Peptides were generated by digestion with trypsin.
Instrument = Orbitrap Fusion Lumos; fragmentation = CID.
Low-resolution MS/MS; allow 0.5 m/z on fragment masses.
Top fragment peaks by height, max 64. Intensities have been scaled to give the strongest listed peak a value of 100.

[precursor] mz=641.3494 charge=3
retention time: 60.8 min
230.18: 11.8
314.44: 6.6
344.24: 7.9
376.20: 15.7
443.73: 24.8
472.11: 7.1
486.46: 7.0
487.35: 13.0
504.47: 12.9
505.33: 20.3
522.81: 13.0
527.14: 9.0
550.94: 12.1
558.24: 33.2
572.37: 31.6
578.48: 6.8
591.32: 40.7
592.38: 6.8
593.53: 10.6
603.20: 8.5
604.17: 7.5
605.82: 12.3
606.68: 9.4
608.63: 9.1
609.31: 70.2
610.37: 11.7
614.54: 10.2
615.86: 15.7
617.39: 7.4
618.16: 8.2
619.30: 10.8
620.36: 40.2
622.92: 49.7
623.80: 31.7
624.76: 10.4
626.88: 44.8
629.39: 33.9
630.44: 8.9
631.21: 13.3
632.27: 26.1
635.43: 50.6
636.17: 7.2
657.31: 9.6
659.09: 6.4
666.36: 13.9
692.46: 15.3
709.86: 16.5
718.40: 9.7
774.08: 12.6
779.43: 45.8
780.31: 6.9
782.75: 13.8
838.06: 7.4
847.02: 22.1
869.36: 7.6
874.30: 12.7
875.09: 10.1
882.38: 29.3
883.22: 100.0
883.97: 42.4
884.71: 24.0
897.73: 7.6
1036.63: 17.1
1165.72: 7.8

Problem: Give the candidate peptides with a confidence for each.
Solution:
* [TMT6plex]-NQREETGVSTSQK[TMT6plex] [99%]

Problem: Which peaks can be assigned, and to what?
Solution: y1 = 376.20, y2 = 504.47, y3 = 591.32, y4 = 692.46, y5 = 779.43, y8 = 1036.63, y9 = 1165.72, y12^3 = 527.14, b1 = 344.24, b2 = 472.11, b5^2 = 443.73, b7^2 = 522.81, b8^2 = 572.37, b9^2 = 615.86, b10^2 = 666.36, b11^2 = 709.86, b12^2 = 774.08, y2-18 = 486.46, y2-17 = 487.35, b5-17 = 869.36, b10-18^2 = 657.31, parent-18^3 = 635.43, y3 13C = 592.38, y5 13C = 780.31

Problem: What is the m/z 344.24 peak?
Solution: The signal at m/z 344.24 corresponds to b1, namely the first residue (N), charge 1+.

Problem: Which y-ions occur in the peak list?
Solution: y1, y2, y3, y4, y5, y8, y9 and y12.

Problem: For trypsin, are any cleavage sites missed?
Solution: 1 missed: after R3.